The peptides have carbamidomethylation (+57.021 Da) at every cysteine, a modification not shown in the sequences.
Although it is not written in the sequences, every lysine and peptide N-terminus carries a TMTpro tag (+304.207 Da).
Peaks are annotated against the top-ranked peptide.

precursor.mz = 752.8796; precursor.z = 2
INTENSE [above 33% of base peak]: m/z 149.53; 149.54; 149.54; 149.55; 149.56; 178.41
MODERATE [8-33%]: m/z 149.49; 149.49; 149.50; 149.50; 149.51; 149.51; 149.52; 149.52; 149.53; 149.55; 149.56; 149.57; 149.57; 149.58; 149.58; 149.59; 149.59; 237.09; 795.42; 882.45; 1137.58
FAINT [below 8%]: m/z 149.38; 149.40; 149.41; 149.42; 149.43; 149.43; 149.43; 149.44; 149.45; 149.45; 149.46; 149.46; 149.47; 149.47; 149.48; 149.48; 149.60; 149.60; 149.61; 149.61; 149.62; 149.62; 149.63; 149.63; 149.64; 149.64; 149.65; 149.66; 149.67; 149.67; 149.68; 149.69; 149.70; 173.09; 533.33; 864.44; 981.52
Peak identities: y2 +M(+15.99)A at 237.09 | b2 +ID at 533.33 | b4 +FD at 795.42 | b5 +S at 882.45 | b6 +V at 981.52 | y2-CH4SO at 173.09 | b5-H2O at 864.44 | b8-H2O at 1137.58
Likeliest peptide: IDFDSVSSIM(+15.99)A
Match confidence: 0.70
Close rivals: none
Observed mass: 1503.745 Da

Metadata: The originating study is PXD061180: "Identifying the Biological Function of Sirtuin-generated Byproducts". The biological source of the sample is Homo sapiens. Sample details: strain: HCT116; material: cell lysate; extract: soluble fraction after 48-58 °C heat gradient; multiplexed treatments: water control, O-acetyl-ADP-ribose, ADP-ribose, nicotinamide, NAD, AMP (1 mM each). The digestion used trypsin. Instrument: Orbitrap Fusion Lumos (fragmentation by HCD).